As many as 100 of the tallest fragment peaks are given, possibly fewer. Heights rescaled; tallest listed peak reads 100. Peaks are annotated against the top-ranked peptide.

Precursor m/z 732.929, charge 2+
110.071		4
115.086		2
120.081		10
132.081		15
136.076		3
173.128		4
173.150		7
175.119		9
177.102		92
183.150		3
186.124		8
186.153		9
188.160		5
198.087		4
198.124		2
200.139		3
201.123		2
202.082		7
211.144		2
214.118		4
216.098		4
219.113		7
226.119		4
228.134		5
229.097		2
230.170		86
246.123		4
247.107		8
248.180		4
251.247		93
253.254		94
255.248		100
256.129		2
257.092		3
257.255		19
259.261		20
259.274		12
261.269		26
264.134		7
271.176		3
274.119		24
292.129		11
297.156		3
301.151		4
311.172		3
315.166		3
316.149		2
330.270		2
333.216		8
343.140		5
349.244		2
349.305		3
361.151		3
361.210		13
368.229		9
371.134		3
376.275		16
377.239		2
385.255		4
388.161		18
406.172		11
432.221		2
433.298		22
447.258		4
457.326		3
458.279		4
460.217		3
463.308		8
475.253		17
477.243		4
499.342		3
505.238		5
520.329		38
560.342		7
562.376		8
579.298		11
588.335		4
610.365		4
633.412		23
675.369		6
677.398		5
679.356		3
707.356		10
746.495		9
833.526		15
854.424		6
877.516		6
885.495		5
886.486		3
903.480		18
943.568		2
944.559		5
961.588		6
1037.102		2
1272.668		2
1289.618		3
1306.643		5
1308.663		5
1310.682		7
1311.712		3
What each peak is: {"230.17": "cleaved tag", "333.22": "a1", "361.21": "b1", "376.28": "y1", "447.26": "a2", "463.31": "y2", "475.25": "b2", "560.34": "a3", "562.38": "y3", "588.34": "b3", "675.37": "b4", "677.40": "y4", "877.52": "y6", "903.48": "b6"}
Interpretation: [TMT6plex]-MNISLDVSK[TMT6plex], 90%
Calculated mass: 1463.8423 Da
Matched intensity: 18%
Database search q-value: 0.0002
Organism: Mytilus galloprovincialis
Order not fixed by the main ion series: none

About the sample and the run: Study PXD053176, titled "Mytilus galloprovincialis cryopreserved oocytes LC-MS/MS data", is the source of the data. The sample originates from Mytilus galloprovincialis. The sample: material: oocytes; multiplexed conditions: seawater control, DMSO 1.5 M, ethylene glycol 1.5 M, each cryoprotectant with flash freezing or monitored slow freezing; fraction: 6. Digestion of the proteins employed trypsin. The mass spectrometer was LTQ Orbitrap Elite.